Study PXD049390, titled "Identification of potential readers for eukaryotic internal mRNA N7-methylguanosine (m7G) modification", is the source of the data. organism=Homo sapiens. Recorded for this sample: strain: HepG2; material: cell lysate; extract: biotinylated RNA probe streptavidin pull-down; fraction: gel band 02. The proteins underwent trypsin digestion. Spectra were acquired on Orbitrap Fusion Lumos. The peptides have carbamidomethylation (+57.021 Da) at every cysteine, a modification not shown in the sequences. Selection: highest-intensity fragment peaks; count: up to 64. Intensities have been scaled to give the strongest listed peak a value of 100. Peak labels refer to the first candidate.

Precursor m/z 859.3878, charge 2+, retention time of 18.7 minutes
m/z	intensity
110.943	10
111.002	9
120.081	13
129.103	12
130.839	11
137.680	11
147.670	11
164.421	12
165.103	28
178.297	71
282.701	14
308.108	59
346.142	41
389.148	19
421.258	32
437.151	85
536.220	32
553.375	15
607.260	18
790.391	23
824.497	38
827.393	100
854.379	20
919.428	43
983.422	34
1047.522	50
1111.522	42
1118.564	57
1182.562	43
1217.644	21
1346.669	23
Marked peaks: {"120.081": "imm. F", "308.108": "b2", "389.148": "CEV internal", "421.258": "y3", "437.151": "b3", "536.220": "b4", "607.260": "b5", "790.391": "y7-CH4SO", "827.393": "precursor-CH4SO²⁺", "854.379": "y7", "919.428": "y8-CH4SO", "983.422": "y8", "1047.522": "y9-CH4SO", "1111.522": "y9", "1118.564": "y10-CH4SO", "1182.562": "y10", "1346.669": "y12-CH4SO"}
Peptide call: FCEVAKENGM(ox)DVFR
Chance of being right: 99%
Explained intensity: 70%
Cleavages seen: 7 of 13
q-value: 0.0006
Source protein: Pyruvate carboxylase, mitochondrial (PC, P11498)
Observed mass: 1716.761 Da
Residues whose order the peaks leave open: F1-C2, N8-D11, V12-R14